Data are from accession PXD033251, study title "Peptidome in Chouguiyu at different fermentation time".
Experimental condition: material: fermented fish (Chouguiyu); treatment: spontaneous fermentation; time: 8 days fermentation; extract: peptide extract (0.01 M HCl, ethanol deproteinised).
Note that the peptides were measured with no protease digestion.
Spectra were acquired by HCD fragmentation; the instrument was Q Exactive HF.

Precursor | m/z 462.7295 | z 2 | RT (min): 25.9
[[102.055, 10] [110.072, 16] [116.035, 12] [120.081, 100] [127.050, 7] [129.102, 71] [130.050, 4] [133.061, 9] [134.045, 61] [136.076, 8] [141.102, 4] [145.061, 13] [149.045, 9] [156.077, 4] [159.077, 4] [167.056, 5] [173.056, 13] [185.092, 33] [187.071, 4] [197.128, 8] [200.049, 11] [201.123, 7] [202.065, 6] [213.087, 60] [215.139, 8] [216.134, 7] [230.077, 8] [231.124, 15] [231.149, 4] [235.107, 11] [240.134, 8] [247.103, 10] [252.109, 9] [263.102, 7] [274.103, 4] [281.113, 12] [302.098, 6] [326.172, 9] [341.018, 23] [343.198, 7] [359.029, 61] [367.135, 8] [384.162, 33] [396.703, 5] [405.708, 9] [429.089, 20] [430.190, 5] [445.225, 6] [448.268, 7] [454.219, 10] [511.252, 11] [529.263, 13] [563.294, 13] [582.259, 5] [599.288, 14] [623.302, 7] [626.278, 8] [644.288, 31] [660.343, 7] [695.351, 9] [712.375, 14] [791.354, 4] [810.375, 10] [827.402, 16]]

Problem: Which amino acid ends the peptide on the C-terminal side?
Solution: Asparagine, N.

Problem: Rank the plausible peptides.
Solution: PDLSKHNN (99%)

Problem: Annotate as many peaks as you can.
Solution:
b(2): 213.087
y(3): 384.162
a(2): 185.092
y(7): 827.402
imm. H: 110.072
y(5): 599.288
y(6): 712.375
y(1)-17: 116.035
parent-17(2+): 454.219
y(2): 247.103
y(7)-17: 810.375
y(1): 133.061
b(3): 326.172
y(6)-17: 695.351
y(3)-17: 367.135
y(2)-17: 230.077
b(6)-18: 660.343
y(5)-17: 582.259
b(7)(2+): 396.703

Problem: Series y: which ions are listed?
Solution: y1, y2, y3, y5, y6 and y7.

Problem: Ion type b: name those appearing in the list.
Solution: b2, b3 and b7.